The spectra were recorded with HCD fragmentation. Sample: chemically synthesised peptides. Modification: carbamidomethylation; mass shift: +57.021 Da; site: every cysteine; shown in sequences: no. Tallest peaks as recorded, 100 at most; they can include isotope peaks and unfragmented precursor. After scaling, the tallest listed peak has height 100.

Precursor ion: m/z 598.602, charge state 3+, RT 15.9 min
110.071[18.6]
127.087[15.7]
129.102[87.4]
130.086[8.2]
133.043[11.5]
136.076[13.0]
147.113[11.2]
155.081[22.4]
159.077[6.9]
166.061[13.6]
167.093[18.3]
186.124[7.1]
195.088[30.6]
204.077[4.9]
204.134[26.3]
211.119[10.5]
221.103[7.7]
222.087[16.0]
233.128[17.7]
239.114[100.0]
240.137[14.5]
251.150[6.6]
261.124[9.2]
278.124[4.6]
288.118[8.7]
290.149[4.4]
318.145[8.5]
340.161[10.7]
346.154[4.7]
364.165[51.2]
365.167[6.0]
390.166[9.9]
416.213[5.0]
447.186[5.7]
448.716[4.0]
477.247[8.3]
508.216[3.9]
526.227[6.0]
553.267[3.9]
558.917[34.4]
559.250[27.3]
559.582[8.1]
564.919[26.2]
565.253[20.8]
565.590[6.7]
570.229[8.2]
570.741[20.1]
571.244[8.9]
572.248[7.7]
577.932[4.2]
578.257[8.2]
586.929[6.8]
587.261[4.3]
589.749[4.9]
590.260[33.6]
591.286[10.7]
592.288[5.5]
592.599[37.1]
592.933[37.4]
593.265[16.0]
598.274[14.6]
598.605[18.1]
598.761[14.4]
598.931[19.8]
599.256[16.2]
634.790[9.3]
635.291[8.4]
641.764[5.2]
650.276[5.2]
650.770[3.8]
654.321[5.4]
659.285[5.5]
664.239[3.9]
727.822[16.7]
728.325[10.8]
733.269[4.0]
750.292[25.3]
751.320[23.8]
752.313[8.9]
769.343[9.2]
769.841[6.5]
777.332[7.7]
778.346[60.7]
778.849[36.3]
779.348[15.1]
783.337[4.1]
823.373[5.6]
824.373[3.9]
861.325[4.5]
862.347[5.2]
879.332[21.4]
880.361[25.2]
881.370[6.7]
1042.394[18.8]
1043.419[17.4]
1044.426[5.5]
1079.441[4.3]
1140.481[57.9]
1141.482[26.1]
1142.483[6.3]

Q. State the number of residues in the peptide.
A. Residues: 15.

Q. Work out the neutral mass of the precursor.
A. The neutral mass is 1792.784 Da, from (m/z − 1.00728) × 3.

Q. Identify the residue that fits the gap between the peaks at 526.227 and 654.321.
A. The residue mass of lysine (K) is 128.095, which matches the gap of 128.094.

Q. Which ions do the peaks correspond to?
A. imm. H at 110.071, y1-18 at 129.102, y1-17 at 130.086, imm. C(cam) at 133.043, imm. Y at 136.076, y1 at 147.113, internal-TG at 159.077, y2-18 at 186.124, y2 at 204.134, a2 at 211.119, b2-18 at 221.103, internal-PY-28 at 233.128, b2 at 239.114, internal-PY at 261.124, internal-TGE at 288.118, b3 at 340.161, y3-18 at 346.154, y3 at 364.165, y3 13C at 365.167, internal-PYE at 390.166, internal-TGEK at 416.213, b8-18^2+ at 448.716, y4 at 477.247, b5-18 at 508.216, b5 at 526.227, y14^3+ at 564.919, y14^3+ 13C at 565.253, y14^3+ 13C2 at 565.590, y9^2+ at 570.741, y9^2+ 13C at 571.244, y5 at 591.286, y5 13C at 592.288, prec-18^3+ at 592.599, prec-18^3+ 13C at 592.933, prec-18^3+ 13C2 at 593.265, prec^3+ at 598.605, y10^2+ at 634.790, y10^2+ 13C at 635.291, b11-18^2+ at 650.276, b11-17^2+ at 650.770, b6 at 654.321, b11^2+ at 659.285, internal-PYECN at 664.239, y12^2+ at 727.822, y12^2+ 13C at 728.325, y6 at 751.320, y13-18^2+ at 769.343, y13-18^2+ 13C at 769.841, y13^2+ at 778.346, y13^2+ 13C at 778.849, y13^2+ 13C2 at 779.348, y7-18 at 862.347, y7 at 880.361, y7 13C at 881.370, y8 at 1043.419, y8 13C at 1044.426, y9 at 1140.481, y9 13C at 1141.482, y9 13C2 at 1142.483

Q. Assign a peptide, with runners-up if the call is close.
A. THTGEKPYECNICGK - confident